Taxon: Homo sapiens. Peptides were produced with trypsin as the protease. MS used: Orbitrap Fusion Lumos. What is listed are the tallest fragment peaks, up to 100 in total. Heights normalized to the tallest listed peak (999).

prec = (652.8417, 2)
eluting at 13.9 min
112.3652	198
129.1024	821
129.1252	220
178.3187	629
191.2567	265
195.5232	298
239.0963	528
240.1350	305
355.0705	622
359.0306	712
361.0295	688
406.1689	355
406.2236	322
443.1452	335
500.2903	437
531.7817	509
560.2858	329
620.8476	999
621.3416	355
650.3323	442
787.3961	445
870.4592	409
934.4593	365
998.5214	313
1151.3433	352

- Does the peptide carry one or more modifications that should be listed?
  Yes: oxidation on M9.

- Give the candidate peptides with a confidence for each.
  IEKFHSQLM[Oxidation]R - firm, 99%

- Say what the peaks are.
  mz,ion
650.33,y5
787.40,y6
934.46,y7
531.78,y8^2+
870.46,b7
500.29,b4-H2O
620.85,precursor-CH4SO^2+

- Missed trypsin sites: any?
  The enzyme failed to cut after K3, giving a count of 1.